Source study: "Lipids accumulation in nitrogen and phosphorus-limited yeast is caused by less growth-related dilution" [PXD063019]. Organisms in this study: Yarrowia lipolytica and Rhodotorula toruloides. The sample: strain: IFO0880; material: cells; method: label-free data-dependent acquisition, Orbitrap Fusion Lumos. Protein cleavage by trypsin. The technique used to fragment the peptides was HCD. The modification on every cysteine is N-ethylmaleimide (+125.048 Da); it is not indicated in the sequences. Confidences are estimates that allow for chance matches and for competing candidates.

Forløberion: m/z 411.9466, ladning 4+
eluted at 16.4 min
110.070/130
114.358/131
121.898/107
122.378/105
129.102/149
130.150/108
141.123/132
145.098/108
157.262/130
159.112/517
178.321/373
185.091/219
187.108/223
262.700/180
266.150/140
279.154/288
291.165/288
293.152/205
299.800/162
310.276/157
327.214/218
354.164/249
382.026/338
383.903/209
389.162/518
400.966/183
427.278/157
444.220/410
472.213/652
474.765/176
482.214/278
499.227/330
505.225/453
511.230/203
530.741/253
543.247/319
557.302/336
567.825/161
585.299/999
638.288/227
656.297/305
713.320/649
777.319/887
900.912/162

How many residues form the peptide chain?
Its length is 15 residues.

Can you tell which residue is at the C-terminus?
K = lysine.

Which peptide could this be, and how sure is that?
LGREEPSVSM(ox)DHSGK
ID confidence: firm
Other candidates: none in contention

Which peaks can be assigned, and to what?
y3 +SGK (291.165), y5 +DH (543.247), y7 +SM(ox) (777.319), y7++ (389.162), y9++ +SV (482.214), y10++ +P (530.741), y10+++ (354.164), y14+++ (511.230), b3 +LGR (327.214), b5 +EE (585.299), b5++ (293.152), y1-H2O (129.102), y2-NH3 (187.108), y7-CH4SO (713.320), a5 (557.302), internal GREE (472.213), immonium H (110.070)

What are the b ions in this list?
b3 and b5.

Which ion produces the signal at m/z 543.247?
m/z 543.247 is identified as y5, representing the last 5 residues (DHSGK), charge 1+.